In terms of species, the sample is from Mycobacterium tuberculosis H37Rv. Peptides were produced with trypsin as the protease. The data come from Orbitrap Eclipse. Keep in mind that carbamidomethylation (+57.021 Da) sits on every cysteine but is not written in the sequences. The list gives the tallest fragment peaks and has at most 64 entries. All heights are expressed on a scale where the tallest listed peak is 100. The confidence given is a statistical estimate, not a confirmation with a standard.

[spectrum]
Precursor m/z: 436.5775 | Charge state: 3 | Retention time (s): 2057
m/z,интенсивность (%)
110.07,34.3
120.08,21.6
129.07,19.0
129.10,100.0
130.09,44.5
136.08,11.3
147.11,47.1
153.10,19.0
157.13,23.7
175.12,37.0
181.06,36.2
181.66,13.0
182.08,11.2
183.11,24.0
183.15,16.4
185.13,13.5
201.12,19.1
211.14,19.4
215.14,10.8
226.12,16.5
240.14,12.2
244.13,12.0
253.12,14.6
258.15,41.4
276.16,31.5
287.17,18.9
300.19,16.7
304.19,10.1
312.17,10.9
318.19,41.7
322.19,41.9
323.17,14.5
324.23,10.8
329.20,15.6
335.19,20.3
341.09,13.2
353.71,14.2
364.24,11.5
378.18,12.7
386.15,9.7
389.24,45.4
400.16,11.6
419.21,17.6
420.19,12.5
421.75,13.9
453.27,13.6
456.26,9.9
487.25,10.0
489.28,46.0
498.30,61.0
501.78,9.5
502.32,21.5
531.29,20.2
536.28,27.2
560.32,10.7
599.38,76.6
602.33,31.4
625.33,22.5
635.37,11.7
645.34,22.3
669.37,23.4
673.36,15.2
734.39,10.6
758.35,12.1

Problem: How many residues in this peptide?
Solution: The peptide is 12 residues long.

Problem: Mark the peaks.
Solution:
110.07: imm H
175.12: y(1)
312.17: y(3)-NH3
318.19: b(5)++
329.20: y(3)
353.71: b(6)++
498.30: b(4)
531.29: y(5)
602.33: y(6)
635.37: b(5)
673.36: y(7)

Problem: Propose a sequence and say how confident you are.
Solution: {"RLLDHAATTPGR": "very strong, 99%"}